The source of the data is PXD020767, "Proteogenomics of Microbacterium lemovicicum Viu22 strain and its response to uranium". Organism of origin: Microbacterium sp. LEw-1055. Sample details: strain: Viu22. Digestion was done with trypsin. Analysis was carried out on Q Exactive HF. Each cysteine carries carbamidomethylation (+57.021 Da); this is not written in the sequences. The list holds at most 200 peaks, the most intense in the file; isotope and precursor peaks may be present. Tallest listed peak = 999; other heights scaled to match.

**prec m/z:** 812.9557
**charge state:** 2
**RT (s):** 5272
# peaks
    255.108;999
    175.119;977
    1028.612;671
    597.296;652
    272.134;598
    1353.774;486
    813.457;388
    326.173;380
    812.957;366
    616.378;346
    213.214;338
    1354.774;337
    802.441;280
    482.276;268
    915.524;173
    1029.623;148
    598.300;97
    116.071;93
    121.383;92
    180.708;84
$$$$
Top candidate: DRPLDILGEGTAVIR (firm)
Mods: none; Monoisotopic mass: 1623.8944 Da; Share of listed intensity explained: 92%; Bonds covered: 7 of 14; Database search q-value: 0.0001; Precursor neutral mass: 1623.897 Da; Residues the ladder does not order: D1-R2, P3-L4, G8-E9, G10-I14
Assignments:
175.119,y(1)
255.108,b(2)-17
272.134,b(2)
326.173,internal PLD
482.276,b(4)
597.296,b(5)
598.300,b(5) iso1
616.378,y(6)
802.441,y(8)
812.957,precursor(2+)
813.457,precursor(2+) iso1
915.524,y(9)
1028.612,y(10)
1029.623,y(10) iso1
1353.774,y(13)
1354.774,y(13) iso1